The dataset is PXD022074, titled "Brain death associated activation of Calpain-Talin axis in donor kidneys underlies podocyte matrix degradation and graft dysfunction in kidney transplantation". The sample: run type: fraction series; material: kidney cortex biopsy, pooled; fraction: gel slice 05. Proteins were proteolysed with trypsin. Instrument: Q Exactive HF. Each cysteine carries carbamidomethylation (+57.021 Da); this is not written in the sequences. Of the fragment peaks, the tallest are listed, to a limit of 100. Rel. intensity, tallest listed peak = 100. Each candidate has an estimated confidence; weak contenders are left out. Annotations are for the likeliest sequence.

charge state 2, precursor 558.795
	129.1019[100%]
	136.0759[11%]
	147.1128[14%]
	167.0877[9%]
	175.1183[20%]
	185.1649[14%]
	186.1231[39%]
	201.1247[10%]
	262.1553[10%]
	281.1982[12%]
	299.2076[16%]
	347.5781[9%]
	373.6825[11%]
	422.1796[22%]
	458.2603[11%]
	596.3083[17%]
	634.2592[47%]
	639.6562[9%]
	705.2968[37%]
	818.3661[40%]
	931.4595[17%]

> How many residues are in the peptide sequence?
10 amino acid residues.

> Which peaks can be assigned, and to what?
175.1183 (y1); 186.1231 (b2); 281.1982 (b3-18); 299.2076 (b3); 422.1796 (y3); 634.2592 (y5); 705.2968 (y6); 931.4595 (y8)

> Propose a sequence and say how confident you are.
GKLLAPDCSR
Certainty: firm

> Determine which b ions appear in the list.
b2 and b3.

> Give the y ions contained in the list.
y1, y3, y5, y6 and y8.

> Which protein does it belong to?
Unconventional myosin-VIIb (MYO7B, Q6PIF6), residues 1760 to 1769.

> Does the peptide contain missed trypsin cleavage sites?
Missed cleavage count: 1; located after K2.